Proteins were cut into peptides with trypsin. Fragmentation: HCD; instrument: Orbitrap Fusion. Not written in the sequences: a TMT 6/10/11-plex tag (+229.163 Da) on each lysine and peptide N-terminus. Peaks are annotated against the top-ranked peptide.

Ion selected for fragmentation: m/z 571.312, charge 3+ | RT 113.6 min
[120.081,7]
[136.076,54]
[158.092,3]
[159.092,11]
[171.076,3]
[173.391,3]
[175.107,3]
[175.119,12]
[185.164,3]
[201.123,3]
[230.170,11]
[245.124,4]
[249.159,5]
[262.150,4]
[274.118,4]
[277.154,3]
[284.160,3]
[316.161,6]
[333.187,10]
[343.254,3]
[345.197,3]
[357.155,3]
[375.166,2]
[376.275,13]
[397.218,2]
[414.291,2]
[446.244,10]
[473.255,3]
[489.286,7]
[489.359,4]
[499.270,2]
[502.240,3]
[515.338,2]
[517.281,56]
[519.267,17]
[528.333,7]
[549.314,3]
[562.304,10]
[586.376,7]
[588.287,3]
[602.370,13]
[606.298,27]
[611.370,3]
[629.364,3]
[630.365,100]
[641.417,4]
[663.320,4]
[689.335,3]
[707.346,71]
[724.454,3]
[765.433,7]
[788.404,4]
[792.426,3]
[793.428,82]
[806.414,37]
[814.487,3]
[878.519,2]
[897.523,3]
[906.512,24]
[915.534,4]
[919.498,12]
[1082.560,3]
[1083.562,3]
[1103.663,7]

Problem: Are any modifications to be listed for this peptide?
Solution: Negative.

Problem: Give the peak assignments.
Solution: 136.076 imm. Y, 158.092 y1-17, 159.092 imm. W, 175.119 y1, 201.123 int VT, 230.170 intact tag, 245.124 y2-17, 249.159 int IY-28, 262.150 y2, 274.118 int SW, 277.154 int IY, 316.161 y3-17, 333.187 y3, 345.197 b1, 357.155 int TSW-18, 375.166 int TSW, 446.244 b2, 489.286 a3, 499.270 b3-18, 502.240 y4-17, 517.281 b3, 519.267 y4, 588.287 y5-18, 602.370 a4, 606.298 y5, 630.365 b4, 689.335 y6-18, 707.346 y6, 765.433 a5, 788.404 y7-18, 793.428 b5, 806.414 y7, 878.519 a6, 906.512 b6, 919.498 y8, 1082.560 y9, 1083.562 y9 13C

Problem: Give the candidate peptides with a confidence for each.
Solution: DTAIYLVTSWASR - 0.99

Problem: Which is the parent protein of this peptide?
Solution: Exportin-2 (Cse1, Q9XZU1), residues 431 to 443.

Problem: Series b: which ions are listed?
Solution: b1, b2, b3, b4, b5 and b6.